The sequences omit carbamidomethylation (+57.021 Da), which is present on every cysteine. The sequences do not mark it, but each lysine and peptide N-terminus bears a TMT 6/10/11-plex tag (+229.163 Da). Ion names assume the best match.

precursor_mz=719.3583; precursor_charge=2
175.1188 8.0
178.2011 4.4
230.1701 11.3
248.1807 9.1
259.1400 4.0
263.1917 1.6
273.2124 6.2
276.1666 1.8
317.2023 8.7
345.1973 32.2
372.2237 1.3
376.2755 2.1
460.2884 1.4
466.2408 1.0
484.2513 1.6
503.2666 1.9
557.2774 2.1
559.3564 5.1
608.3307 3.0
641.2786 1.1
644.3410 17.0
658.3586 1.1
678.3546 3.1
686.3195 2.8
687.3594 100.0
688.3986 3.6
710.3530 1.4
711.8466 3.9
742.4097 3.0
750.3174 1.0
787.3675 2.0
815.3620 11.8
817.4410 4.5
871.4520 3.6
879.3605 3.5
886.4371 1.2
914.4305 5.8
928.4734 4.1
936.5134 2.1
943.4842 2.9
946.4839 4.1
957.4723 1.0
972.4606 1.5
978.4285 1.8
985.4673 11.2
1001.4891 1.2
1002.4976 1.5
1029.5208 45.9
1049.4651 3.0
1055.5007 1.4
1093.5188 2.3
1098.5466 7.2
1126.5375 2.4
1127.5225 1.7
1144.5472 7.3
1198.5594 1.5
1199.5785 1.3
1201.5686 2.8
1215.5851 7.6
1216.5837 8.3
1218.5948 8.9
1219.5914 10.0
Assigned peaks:
ion	m/z
y_1 +R	175.1188
y_2 +T	276.1666
y_4 +AI	460.2884
y_5 +V	559.3564
y_6 +E	688.3986
y_7 +E	817.4410
y_8 +E	946.4839
y_9 +M[Oxidation]	1093.5188
b_1 +N[Deamidated]	345.1973
b_4 +M[Oxidation]EE	750.3174
b_5 +E	879.3605
b_6 +V	978.4285
b_7 +A	1049.4651
y_2-NH3	259.1400
y_3-NH3	372.2237
y_8-H2O	928.4734
y_9-CH4SO	1029.5208
b_3-CH4SO	557.2774
b_4-CH4SO	686.3195
b_5-CH4SO	815.3620
b_6-CH4SO	914.4305
b_7-CH4SO	985.4673
b_8-CH4SO	1098.5466
b_8-H2O	1144.5472
a_1	317.2023
precursor-CH4SO++	687.3594
precursor-H2O++	710.3530
intact tag	230.1701
Rank 1: N[Deamidated]M[Oxidation]EEEVAITR
Certainty: firm, 99%
Precursor error: +0.0 ppm
Matched intensity: 71%
Backbone bonds with an ion: 9 of 9
From protein: 2-oxoglutarate dehydrogenase complex component E1 (Ogdh, Q60597)
Position in protein: 920-929
Species: Mus musculus

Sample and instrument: Sample origin: Mus musculus. The sample: run type: fraction series; material: liver; genotype: Hlcs floxed; time: 24 h fasted; tmt mix: eGFP-injected control and iCre-injected Hlcs liver knockout; fraction: 24. Proteins were digested with trypsin. Recorded with HCD fragmentation (instrument: Orbitrap Fusion Lumos).